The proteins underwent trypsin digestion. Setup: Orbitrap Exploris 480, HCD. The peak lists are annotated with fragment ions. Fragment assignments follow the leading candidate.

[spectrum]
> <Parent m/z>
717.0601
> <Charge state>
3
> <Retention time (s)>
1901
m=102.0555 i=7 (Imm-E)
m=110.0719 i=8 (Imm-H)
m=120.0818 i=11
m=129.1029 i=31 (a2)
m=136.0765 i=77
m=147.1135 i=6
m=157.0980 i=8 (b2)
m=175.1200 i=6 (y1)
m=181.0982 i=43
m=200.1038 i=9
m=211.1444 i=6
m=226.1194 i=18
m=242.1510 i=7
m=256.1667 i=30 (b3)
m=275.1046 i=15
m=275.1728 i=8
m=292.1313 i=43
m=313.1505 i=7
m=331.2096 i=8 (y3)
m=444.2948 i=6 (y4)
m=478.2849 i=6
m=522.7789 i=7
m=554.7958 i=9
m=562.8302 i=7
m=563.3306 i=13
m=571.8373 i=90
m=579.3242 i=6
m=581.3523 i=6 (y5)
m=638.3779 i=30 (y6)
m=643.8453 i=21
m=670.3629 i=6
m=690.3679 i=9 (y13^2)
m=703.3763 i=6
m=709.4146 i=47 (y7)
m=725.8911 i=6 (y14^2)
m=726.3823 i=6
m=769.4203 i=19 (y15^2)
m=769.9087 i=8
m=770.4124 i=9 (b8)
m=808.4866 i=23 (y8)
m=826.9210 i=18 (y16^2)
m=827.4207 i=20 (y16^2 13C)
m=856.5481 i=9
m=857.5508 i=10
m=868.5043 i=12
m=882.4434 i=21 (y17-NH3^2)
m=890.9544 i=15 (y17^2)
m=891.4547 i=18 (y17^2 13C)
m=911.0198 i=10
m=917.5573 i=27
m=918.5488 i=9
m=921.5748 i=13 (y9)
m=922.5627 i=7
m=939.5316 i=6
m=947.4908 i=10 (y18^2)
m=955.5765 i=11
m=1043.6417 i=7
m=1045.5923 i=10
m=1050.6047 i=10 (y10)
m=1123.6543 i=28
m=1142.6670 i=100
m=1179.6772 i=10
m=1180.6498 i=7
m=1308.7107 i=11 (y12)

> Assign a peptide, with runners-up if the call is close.
VGVLQDSAAEEELVAGHIGVR, very likely, 90%

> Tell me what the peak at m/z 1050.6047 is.
The peak at m/z 1050.6047 is the ion y10, which here means the last 10 residues (ELVAGHIGVR), charge 1+.

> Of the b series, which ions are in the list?
b2, b3 and b8.